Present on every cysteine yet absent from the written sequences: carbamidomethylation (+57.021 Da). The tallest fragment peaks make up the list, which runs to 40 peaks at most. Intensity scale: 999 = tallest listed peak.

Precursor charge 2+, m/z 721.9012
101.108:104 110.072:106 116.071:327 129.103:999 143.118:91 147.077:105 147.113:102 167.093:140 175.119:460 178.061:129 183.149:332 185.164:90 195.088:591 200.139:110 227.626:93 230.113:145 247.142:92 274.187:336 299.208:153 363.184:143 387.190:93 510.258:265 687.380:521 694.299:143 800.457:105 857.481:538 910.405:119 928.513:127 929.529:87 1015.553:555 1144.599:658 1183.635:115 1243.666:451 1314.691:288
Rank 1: KAVESAGIGVQEVR - 99%
Mods: none | Precursor mass error: -0.7 ppm | Matched intensity: 52% | Protein match: Protein-export membrane protein SecF (secF, Q1D3B7) | Taxon: Myxococcus xanthus | Order not shown by the fragments: G9-E12
Fragment annotation: a1 (101.108), y1 (175.119), b2 (200.139), y2 (274.187), b3 (299.208), AVES internal (387.190), y6 (687.380), y7 (800.457), y8 (857.481), y9 (928.513), y10 (1015.553), y11 (1144.599), y12 (1243.666), y13 (1314.691)

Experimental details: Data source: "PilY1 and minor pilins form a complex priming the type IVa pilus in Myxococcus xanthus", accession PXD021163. Material from Myxococcus xanthus DK 1622 was analysed. Sample conditions: strain: DK1622 derivative. Peptides were produced with trypsin as the protease. What were the spectra measured on? Q Exactive.